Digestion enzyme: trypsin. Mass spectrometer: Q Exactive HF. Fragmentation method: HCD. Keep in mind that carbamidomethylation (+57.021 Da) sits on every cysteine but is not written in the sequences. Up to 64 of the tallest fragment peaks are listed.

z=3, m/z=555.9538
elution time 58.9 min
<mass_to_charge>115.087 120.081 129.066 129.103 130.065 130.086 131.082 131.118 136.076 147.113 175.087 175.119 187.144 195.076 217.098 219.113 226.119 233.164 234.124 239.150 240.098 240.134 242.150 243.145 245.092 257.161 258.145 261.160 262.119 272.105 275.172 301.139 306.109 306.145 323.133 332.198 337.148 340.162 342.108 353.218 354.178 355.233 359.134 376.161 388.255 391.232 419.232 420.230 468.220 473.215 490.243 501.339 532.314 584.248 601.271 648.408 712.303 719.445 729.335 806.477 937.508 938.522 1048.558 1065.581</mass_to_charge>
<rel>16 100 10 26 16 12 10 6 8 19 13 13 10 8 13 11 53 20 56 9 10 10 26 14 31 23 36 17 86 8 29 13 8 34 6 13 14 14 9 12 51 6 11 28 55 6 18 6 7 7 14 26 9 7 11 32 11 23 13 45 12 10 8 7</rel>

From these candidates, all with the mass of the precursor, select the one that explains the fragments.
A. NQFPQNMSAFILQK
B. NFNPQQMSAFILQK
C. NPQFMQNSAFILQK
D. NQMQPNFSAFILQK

Which one? B, NFNPQQMSAFILQK. The counts of b and y ions that match are 9 for A, 14 for B, 9 for C and 7 for D.

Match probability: 0.99
Fragment annotation:
120.081 F immonium
129.103 y1-H2O
130.086 y1-NH3
147.113 y1
219.113 internal AF
226.119 internal PQ
233.164 internal FI-CO
234.124 a2
242.150 internal LQ
245.092 b2-NH3
257.161 y2-H2O
258.145 y2-NH3
261.160 internal FI
262.119 b2
275.172 y2
306.145 internal SAF
332.198 internal AFI
340.162 internal NPQ
354.178 internal PQQ
355.233 internal ILQ
359.134 b3-NH3
376.161 b3
388.255 y3
419.232 internal SAFI
468.220 internal NPQQ
473.215 b4
501.339 y4
584.248 b5-NH3
601.271 b5
648.408 y5
712.303 b6-NH3
719.445 y6
729.335 b6
806.477 y7
937.508 y8
1048.558 y9-NH3
1065.581 y9